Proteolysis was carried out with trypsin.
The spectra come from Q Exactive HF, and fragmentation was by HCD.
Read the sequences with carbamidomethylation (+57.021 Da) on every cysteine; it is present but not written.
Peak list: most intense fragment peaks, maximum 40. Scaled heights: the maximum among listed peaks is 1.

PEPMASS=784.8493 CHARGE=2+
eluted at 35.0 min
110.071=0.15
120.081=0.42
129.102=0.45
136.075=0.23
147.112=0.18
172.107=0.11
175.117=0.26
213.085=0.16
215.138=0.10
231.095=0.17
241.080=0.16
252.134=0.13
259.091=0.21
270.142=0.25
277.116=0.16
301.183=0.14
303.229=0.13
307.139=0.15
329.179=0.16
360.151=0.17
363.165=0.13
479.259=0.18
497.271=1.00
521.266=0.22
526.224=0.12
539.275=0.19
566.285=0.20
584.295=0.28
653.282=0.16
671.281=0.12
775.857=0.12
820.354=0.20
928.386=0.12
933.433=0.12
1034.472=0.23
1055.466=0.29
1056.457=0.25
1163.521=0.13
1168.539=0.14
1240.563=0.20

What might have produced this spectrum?
EEFETLQQQECK
Confidence: 99%

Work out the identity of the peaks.
Imm-F at 120.081, y1-H2O+ at 129.102, y1+ at 147.112, a2+ at 231.095, b2-H2O+ at 241.080, b2+ at 259.091, y2+ at 307.139, y6+ at 820.354, y7+ at 933.433, y8+ at 1034.472, y9+ at 1163.521

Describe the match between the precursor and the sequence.
The mass error is +1.0 ppm, as the calculated m/z is 784.8485.